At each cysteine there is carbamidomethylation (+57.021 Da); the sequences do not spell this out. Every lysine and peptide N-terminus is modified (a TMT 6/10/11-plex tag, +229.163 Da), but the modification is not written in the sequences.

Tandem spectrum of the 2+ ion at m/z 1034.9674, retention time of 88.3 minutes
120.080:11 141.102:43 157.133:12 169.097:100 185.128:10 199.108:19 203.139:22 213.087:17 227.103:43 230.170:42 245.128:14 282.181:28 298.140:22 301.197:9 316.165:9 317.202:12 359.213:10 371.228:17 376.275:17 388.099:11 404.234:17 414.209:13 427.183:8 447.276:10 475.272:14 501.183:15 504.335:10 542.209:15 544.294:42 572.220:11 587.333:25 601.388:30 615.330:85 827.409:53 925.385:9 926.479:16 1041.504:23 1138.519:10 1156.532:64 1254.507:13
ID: SSAS[Phospho]APDVDDPEAFPALA (almost certain, 99%)
Molecular formula: C84[13C]4H135N19[15N]O35P | Monoisotopic mass: 2067.9241 Da | Matched intensity: 82% | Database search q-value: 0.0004 | Protein match: SERPINE1 mRNA-binding protein 1 (SERBP1, Q8NC51) | Residues: 391-408 | Species: Homo sapiens | Measured neutral mass: 2067.920 Da | Stretches of unproven order: S4-D7, V8-D10, P11-F14, P15-A16, L17-A18
Marked peaks:
immonium F: 120.08
int. AP-CO: 141.10
int. AP: 169.10
y2-H2O: 185.13
int. PE-CO: 199.11
y2: 203.14
int. PD: 213.09
int. PE: 227.10
tag ion: 230.17
int. FP: 245.13
int. PAL: 282.18
int. PEA: 298.14
int. AFP: 316.17
b1: 317.20
y4: 371.23
b2: 404.23
int. PDVD: 427.18
a3: 447.28
b3: 475.27
int. PDVDD: 542.21
b4-H3PO4: 544.29
b5-H3PO4: 615.33
b7-H3PO4: 827.41
b7: 925.39
b8-H3PO4: 926.48
b9-H3PO4: 1041.50
b10-H3PO4: 1156.53
b10: 1254.51

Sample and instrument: Organism: Homo sapiens. Digestion enzyme: trypsin. Measurements were performed with Q Exactive as the instrument.